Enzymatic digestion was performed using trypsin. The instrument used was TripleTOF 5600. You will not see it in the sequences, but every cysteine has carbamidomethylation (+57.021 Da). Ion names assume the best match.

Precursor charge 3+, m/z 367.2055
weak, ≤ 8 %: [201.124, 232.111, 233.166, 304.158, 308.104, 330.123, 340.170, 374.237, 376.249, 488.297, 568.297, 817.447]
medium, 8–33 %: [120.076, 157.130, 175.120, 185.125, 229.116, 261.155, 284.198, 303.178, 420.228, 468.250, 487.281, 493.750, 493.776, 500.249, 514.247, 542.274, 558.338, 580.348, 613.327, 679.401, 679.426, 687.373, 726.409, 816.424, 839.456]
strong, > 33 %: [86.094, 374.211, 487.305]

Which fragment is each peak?
175.120 (y1); 303.178 (y2); 374.211 (y3); 487.305 (y4); 558.338 (y5); 687.373 (y6); 816.424 (y7); 185.125 (b2); 284.198 (b3); 542.274 (b5); 613.327 (b6); 726.409 (b7); 157.130 (a2); 86.094 (L/I immonium)

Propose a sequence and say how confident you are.
ALVEEALAQR (0.99)

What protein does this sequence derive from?
MYG1 exonuclease (MYG1, Q9HB07), residues 244 to 253.

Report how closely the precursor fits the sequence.
Against the calculated m/z of 367.2084, the error is -7.9 ppm.